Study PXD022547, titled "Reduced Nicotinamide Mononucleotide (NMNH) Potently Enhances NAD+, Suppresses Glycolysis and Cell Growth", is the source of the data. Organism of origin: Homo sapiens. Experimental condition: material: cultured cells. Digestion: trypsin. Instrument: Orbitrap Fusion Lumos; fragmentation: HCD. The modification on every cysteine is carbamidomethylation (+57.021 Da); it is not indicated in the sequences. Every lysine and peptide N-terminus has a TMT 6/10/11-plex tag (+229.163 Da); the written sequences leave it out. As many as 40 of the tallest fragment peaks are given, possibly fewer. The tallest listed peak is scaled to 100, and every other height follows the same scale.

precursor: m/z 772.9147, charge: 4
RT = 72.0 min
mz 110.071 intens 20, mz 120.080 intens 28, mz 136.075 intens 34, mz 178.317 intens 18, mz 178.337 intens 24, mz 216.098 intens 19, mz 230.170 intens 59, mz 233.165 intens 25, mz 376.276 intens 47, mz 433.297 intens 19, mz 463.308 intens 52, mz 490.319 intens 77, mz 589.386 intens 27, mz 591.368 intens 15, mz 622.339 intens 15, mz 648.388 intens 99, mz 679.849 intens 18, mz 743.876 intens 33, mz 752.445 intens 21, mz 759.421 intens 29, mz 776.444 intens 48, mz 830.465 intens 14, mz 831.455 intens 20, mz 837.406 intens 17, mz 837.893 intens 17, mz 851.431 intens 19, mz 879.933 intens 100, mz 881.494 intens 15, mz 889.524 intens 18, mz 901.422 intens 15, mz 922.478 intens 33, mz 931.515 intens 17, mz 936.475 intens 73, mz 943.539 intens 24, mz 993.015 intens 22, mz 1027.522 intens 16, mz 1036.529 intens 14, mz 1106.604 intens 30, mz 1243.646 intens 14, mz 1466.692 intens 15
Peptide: SQGLSQLYHN(deam)QSQGLLSQLQGQSK
Probability: 0.95
Alternative assignments: nothing close
Calculated mass: 3087.6355 Da
Intensity explained: 67%
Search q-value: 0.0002
Protein match: Eukaryotic translation initiation factor 4 gamma 2 (EIF4G2, P78344)
Organism: Homo sapiens
Peak annotations: 110.07 Imm-H, 136.08 Imm-Y, 216.10 int. SQ, 230.17 cleaved tag, 376.28 y(1), 463.31 y(2), 591.37 y(3), 622.34 b(9)^2, 648.39 y(4), 679.85 b(10)^2, 743.88 b(11)^2, 759.42 y(5)-NH3, 776.44 y(5), 830.47 b(6), 851.43 b(13)^2, 879.93 b(14)^2, 889.52 y(6), 936.48 b(15)^2, 943.54 b(7), 993.02 b(16)^2, 1027.52 b(17)-H2O^2, 1036.53 b(17)^2, 1106.60 b(8)